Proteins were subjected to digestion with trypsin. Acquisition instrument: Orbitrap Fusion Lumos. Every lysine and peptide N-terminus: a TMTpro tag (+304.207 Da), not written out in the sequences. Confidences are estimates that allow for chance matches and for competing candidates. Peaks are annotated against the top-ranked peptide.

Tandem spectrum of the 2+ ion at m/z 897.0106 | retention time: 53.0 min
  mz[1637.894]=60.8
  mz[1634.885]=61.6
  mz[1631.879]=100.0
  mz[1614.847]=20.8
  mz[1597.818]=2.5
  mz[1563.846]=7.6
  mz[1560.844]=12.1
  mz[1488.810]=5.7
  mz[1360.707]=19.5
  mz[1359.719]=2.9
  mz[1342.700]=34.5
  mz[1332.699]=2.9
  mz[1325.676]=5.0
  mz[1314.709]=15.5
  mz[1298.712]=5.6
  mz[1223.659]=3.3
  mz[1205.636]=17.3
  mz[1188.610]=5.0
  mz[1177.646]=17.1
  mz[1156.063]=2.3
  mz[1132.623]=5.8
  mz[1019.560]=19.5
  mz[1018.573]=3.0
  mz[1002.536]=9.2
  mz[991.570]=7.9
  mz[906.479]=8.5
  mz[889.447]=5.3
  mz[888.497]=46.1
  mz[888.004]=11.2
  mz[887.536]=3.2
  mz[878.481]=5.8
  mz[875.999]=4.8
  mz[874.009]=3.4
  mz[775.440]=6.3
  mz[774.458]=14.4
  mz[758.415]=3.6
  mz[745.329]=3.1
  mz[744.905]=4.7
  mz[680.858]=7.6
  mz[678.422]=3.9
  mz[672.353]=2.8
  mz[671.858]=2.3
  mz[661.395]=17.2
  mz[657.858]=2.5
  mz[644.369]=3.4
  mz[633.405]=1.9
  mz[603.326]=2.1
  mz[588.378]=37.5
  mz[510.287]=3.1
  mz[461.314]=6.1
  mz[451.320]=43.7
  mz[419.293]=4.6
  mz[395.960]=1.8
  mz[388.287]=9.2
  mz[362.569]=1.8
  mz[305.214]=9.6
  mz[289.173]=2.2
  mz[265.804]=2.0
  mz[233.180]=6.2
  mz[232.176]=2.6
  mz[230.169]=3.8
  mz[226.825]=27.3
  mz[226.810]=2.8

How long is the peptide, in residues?
9 residues long.

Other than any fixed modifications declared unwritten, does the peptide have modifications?
No, none.

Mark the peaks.
451.320 y1 +K
588.378 y2 +H
774.458 y3 +W
887.536 y4 +L
1018.573 y5 +M
1132.623 y6 +N
1332.699 y8 +AE
461.314 b1 +R
661.395 b3 +AE
775.440 b4 +N
906.479 b5 +M
1019.560 b6 +L
510.287 b6++
1205.636 b7 +W
603.326 b7++
1342.700 b8 +H
671.858 b8++
657.858 y8-H2O++
644.369 b3-NH3
758.415 b4-NH3
889.447 b5-NH3
1002.536 b6-NH3
1188.610 b7-NH3
1325.676 b8-NH3
633.405 a3
878.481 a5
991.570 a6
1177.646 a7
1314.709 a8
888.004 precursor-H2O++
888.497 precursor-NH3++
305.214 cleaved tag

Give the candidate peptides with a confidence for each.
RAENMLWHK (confidence 99%)

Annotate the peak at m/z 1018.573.
The ion observed at m/z 1018.573 is y5. It represents the last 5 residues (MLWHK), charge 1+.

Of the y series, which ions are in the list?
y1, y2, y3, y4, y5, y6 and y8.

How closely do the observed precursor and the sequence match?
Expected m/z 897.0104; deviation +0.2 ppm.